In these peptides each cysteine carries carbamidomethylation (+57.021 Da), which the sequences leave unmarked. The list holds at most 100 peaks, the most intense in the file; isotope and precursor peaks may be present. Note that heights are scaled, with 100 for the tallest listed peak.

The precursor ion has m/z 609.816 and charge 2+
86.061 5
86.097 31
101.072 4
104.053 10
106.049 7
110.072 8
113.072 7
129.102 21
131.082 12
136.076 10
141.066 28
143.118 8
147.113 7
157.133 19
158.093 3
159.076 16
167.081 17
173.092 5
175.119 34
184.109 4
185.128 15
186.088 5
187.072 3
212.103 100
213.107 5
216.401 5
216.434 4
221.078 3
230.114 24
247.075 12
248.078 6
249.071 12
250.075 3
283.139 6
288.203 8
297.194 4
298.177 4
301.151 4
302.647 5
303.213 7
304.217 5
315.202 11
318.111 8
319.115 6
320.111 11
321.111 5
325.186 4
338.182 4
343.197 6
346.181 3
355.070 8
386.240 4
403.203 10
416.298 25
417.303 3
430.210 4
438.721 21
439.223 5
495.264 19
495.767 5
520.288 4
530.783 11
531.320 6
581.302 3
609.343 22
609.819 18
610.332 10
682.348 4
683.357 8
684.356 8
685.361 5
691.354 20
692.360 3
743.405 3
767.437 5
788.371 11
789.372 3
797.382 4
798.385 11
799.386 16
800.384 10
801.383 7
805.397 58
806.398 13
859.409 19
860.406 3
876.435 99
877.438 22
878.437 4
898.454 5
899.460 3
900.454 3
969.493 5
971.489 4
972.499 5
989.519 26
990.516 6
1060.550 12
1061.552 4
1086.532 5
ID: GTALANCDKLR, probability 99%
PTMs: only the fixed ones
Chemical formula: C49H87N17O17S
Explained intensity: 67%
Backbone bonds with an ion: 10 of 10
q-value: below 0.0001
Protein's organism: Echinococcus multilocularis
Order not fixed by the main ion series: none
Identified fragments: 175.12 y1; 288.20 y2; 416.30 y3; 531.32 y4; 691.35 y5; 346.18 y5++; 805.40 y6; 403.20 y6++; 876.44 y7; 438.72 y7++; 989.52 y8; 495.26 y8++; 1060.55 y9; 530.78 y9++; 581.30 y10++; 159.08 b2; 230.11 b3; 343.20 b4; 158.09 y1-NH3; 788.37 y6-NH3; 859.41 y7-NH3; 430.21 y7-NH3++; 972.50 y8-NH3; 141.07 b2-H2O; 212.10 b3-H2O; 325.19 b4-H2O; 131.08 a2; 315.20 a4; 609.82 precursor++; 157.13 AL-CO internal; 173.09 TA internal; 185.13 AL internal; 186.09 AN internal; 86.10 immonium L/I; 213.11 b3-H2O 13C; 417.30 y3 13C; 439.22 y7++ 13C; 495.77 y8++ 13C; 692.36 y5 13C; 789.37 y6-NH3 13C; 806.40 y6 13C; 860.41 y7-NH3 13C; 877.44 y7 13C; 878.44 y7 13C2; 990.52 y8 13C; 1061.55 y9 13C

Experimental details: The sample is from Echinococcus multilocularis. Sample conditions: material: metacestode vesicle tissue; method: nanoLC C18, Q Exactive, data-dependent label-free. Digest: trypsin. The fragmentation method was HCD.